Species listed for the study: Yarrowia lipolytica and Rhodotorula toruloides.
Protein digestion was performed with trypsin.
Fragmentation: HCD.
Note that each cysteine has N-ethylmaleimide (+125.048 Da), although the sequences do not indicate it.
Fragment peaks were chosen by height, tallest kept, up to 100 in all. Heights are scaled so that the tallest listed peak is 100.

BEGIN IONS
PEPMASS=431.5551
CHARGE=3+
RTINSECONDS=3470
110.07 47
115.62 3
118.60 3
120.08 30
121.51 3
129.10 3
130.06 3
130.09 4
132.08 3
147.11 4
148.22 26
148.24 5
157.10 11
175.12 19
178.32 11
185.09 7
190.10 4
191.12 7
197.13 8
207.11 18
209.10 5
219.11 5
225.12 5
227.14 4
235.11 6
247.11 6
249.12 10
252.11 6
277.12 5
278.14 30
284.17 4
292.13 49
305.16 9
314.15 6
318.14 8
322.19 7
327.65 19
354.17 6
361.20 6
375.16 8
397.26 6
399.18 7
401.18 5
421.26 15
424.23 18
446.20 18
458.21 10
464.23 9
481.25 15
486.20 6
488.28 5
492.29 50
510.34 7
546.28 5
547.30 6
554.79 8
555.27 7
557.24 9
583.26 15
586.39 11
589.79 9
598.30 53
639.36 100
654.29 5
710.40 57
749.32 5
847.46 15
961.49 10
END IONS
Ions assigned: y(1) at 175.12; y(2) at 322.19; y(3) at 421.26; y(4) at 492.29; y(5) at 639.36; y(6) at 710.40; y(7) at 847.46; y(7)++ at 424.23; y(8) at 961.49; y(8)++ at 481.25; y(9)++ at 554.79; y(10)++ at 598.30; b(2) at 185.09; b(4) at 446.20; b(5) at 583.26; b(5)++ at 292.13; b(6)++ at 327.65; b(7)++ at 401.18; y(2)-NH3 at 305.16; y(9)-NH3++ at 546.28; y(10)-NH3++ at 589.79; b(3)-H2O at 314.15; a(2) at 157.10; internal AF-CO at 191.12; internal SF-CO at 207.11; internal HA at 209.10; internal AF at 219.11; internal SF at 235.11; internal NH at 252.11; internal FNH at 399.18; immonium H at 110.07; immonium F at 120.08
Putative peptide: PSFNHAFAVFR [almost certain]
Formula: C62H85N17O14
Mass error: -2.1 ppm
Share of listed intensity explained: 72%
Cleavage: one end was not made by the enzyme